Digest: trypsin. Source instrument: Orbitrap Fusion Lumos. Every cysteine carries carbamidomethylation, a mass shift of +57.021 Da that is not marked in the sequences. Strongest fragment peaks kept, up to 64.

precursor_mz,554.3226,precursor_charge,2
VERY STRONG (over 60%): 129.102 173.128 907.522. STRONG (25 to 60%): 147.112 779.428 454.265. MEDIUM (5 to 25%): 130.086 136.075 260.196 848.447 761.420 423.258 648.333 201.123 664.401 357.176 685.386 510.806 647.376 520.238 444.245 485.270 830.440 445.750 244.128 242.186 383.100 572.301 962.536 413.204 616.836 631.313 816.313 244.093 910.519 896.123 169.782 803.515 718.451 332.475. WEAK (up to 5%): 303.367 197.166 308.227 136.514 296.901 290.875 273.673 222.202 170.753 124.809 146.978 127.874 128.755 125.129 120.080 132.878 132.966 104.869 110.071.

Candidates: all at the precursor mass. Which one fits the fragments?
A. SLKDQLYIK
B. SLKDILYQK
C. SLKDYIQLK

Chosen: A (SLKDQLYIK). The number of matched b and y ions is 13 for A, 8 for B and 10 for C.

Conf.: near certain
Fragment matches:
mz,ion
129.102,y1-18
173.128,a2
907.522,y7
147.112,y1
779.428,y6
454.265,y7^2+
130.086,y1-17
136.075,imm. Y
260.196,y2
848.447,b7
761.420,y6-18
423.258,y3
201.123,b2
664.401,y5
357.176,int(DQL)
685.386,b6
510.806,y8^2+
647.376,y5-17
520.238,int(DQLY)
444.245,b4
485.270,int(LKDQ)
830.440,b7-18
445.750,y7-17^2+
244.128,int(KD)
242.186,y2-18
572.301,b5
244.093,int(DQ)